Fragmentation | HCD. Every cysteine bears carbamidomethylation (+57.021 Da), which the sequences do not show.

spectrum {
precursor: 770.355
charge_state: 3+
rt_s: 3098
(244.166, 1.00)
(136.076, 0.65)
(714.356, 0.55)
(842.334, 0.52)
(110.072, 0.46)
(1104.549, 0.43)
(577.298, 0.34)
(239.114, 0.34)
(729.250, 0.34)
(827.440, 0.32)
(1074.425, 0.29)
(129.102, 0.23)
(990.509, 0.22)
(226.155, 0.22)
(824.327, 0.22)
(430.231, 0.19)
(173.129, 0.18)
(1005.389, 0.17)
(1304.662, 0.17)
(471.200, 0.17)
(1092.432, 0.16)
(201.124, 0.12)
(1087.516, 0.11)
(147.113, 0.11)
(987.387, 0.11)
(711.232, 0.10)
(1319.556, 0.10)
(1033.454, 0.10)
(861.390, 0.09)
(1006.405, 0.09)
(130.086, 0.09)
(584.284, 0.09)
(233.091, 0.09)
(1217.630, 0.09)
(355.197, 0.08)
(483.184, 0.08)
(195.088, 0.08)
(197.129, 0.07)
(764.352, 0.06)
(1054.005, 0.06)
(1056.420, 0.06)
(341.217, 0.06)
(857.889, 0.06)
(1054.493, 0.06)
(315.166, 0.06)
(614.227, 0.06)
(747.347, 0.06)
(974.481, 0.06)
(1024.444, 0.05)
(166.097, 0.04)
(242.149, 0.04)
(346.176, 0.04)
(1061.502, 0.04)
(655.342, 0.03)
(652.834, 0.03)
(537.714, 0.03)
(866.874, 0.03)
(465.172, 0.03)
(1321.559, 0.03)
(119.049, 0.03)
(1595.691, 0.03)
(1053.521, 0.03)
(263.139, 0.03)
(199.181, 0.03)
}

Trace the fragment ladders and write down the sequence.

The neutral mass is 2308.043 Da for the 3+ precursor at m/z 770.355.

We read the y series from the C-terminus, starting from water plus a proton (19.018):
y1 147.113: +128.095 = K
y2 244.166: +97.053 = P
y ion 430.231: +186.065 = a gap that could be W, or A + D, or E + G
y ion 577.298: +147.067 = F
y ion 714.356: +137.058 = H
y ion 827.440: +113.084 = L/I
y ion 990.509: +163.069 = Y
y ion 1104.549: +114.040 = N
y ion 1217.630: +113.081 = L/I
y ion 1304.662: +87.032 = S
Delta (MH+ - last y): 1004.39 = a stretch of undetermined residues

Take a proton (1.007) as the start and read the b series from the N-terminus:
b2 239.114: +238.107 = a gap that could be H + T
b4 483.184: +244.070 = a gap that could be D + E, or M(+15.99) + P
b5 614.227: +131.043 = M
b6 729.250: +115.023 = D
b7 842.334: +113.084 = L/I
b8 1005.389: +163.055 = Y
b9 1092.432: +87.043 = S
b11 1319.556: +227.124 = a gap that could be A + R, or L/I + N, or Q + V
b13 1595.691: +276.135 = a gap that could be L/I + Y

Partial sequence: [238.107 Da][244.070 Da]MDLYSLNYLHF[186.065 Da]PK. Leu and Ile weigh the same, so both are written L.

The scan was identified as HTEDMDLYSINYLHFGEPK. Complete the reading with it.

The gap of 238.107 is HT, calculated 238.107.
The gap of 244.070 is ED, calculated 244.070.
The gap of 186.065 is GE, calculated 186.064.
The whole peptide comes to 2308.047 Da, against 2308.043 measured.

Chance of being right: 0.99
Peaks accounted for:
| m/z | ion |
|---|---|
| 244.166 | y2+ |
| 136.076 | imm Y |
| 714.356 | y6+ |
| 842.334 | b7+ |
| 110.072 | imm H |
| 1104.549 | y9+ |
| 577.298 | y5+ |
| 239.114 | b2+ |
| 729.250 | b6+ |
| 827.440 | y7+ |
| 1074.425 | b9-H2O+ |
| 129.102 | y1-H2O+ |
| 990.509 | y8+ |
| 226.155 | y2-H2O+ |
| 824.327 | b7-H2O+ |
| 430.231 | y4+ |
| 173.129 | internal SI-CO |
| 1005.389 | b8+ |
| 1304.662 | y11+ |
| 471.200 | internal HFGE |
| 1092.432 | b9+ |
| 201.124 | internal SI |
| 1087.516 | y9-NH3+ |
| 147.113 | y1+ |
| 987.387 | b8-H2O+ |
| 711.232 | b6-H2O+ |
| 1319.556 | b11+ |
| 1033.454 | b17++ |
| 130.086 | y1-NH3+ |
| 233.091 | b4-H2O++ |
| 1217.630 | y10+ |
| 355.197 | y3-H2O+ |
| 483.184 | b4+ |
| 764.352 | precursor-H2O+++ |
| 315.166 | internal SIN |
| 614.227 | b5+ |
| 1024.444 | b17-H2O++ |
| 652.834 | y11++ |
| 537.714 | b9-H2O++ |
| 465.172 | b4-H2O+ |
| 1595.691 | b13+ |